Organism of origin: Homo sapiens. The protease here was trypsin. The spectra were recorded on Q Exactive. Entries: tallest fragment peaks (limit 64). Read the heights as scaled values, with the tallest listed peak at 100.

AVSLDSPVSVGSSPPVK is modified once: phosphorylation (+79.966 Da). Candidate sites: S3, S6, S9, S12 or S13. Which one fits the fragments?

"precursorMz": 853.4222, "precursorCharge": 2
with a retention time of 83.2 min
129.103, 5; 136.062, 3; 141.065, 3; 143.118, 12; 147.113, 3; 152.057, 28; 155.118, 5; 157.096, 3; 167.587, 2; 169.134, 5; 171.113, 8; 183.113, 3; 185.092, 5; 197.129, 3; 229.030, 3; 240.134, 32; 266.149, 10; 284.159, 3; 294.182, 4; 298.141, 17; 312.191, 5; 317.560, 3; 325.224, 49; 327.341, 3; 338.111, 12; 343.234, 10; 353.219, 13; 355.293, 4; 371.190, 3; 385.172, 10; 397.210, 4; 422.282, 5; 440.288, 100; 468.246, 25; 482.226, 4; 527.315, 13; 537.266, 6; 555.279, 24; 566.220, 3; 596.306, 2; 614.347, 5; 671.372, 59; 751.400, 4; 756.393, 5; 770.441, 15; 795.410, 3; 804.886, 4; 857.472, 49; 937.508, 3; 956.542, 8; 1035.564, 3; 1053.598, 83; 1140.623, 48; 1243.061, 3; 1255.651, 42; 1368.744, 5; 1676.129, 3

The assignment to S3 agrees with b3 at 338.111, y12 at 1140.623 and y13 at 1255.651, while the assignment to S6 does not. The evidence from y9 at 857.472, y11 at 1053.598 and y12 at 1140.623 fits S3 and not S9. There is a fit between y7 at 671.372, y9 at 857.472 and y11 at 1053.598 and S3, and none between y7 at 671.372, y9 at 857.472 and y11 at 1053.598 and S12. AVS[Phospho]LDSPVSVGSSPPVK, with S3 as the site.

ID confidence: 99%
What each peak is: y1-H2O 129.10, a2 143.12, y1 147.11, internal VG 157.10, internal PV-CO 169.13, b2 171.11, internal SP 185.09, internal PV 197.13, b3-H3PO4 240.13, internal SPV-H2O 266.15, internal SPV 284.16, internal PPV 294.18, y3-H2O 325.22, b3 338.11, y3 343.23, b4-H3PO4 353.22, internal SPVS 371.19, y4 440.29, b5-H3PO4 468.25, y5 527.32, b6-H3PO4 555.28, b5 566.22, y6 614.35, y7 671.37, b8-H3PO4 751.40, y8 770.44, y9 857.47, b10-H3PO4 937.51, y10 956.54, y11 1053.60, y12 1140.62, y13 1255.65, y14 1368.74